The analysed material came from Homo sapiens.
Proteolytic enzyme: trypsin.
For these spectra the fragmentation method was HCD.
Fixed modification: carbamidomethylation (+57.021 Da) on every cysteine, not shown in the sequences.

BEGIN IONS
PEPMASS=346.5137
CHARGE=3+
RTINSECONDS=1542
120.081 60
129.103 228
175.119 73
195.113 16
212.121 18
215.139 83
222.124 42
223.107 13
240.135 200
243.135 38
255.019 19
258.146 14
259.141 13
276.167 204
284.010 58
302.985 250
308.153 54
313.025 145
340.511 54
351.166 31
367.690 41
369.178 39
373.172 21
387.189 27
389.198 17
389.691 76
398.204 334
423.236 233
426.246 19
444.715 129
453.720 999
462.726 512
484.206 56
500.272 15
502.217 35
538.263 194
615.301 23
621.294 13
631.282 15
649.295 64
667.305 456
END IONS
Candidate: LEKEDFTR
Confidence in the match: near certain
Chemical formula: C45H72N12O16
Mass error: +0.3 ppm
Share of listed intensity explained: 78%
Bonds covered: 7 of 7
Protein match: Interferon beta (IFNB1, P01574)
Position in protein: 127-134
Protein's organism: Homo sapiens
Fragment assignments: y1 at 175.119, y2 at 276.167, y3 at 423.236, y3^2+ at 212.121, y4 at 538.263, y5 at 667.305, y5^3+ at 223.107, y6^2+ at 398.204, y7^2+ at 462.726, b2 at 243.135, b4 at 500.272, b5 at 615.301, b5^2+ at 308.153, y2-17 at 259.141, y5-18 at 649.295, y6-18^2+ at 389.198, y6-17^2+ at 389.691, y7-18^2+ at 453.720, b6-17^2+ at 373.172, a2 at 215.139, p-18^3+ at 340.511, EK-18 internal at 240.135, EK internal at 258.146, EKE-18 internal at 369.178, EKE internal at 387.189, EKED internal at 502.217, imm(F) at 120.081